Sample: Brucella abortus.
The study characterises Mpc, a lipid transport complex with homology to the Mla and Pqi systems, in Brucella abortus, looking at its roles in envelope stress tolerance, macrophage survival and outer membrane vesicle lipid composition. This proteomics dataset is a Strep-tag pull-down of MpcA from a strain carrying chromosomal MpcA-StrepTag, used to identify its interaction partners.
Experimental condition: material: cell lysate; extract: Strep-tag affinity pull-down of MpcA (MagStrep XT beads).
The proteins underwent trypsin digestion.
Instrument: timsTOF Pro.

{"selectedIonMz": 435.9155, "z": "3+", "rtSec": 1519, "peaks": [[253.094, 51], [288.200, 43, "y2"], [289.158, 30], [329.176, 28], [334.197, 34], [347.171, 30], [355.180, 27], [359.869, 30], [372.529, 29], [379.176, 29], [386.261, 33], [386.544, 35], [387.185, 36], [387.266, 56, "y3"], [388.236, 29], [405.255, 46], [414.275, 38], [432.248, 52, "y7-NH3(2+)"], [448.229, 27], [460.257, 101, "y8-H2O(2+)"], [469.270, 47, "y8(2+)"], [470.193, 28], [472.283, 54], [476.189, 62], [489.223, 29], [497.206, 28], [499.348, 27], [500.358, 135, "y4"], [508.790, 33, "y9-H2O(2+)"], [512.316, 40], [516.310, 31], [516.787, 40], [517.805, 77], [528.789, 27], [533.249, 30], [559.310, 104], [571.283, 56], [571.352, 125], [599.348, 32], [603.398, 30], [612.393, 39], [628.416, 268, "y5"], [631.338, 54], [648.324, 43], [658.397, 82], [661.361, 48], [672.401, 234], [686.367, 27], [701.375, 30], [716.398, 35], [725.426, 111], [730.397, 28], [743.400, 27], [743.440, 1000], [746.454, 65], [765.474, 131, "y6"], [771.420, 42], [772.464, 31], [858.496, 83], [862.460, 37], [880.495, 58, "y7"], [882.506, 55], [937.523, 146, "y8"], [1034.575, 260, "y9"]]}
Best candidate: ALSPGDHQLVLR (99%)
PTMs: none; Chemical formula: C57H96N18O17; Error: +3.5 ppm; Intensity explained: 28%; Backbone bonds with an ion: 8 of 11; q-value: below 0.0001; Taxon: Brucella abortus; Residues the ladder does not order: A1-S3, L11-R12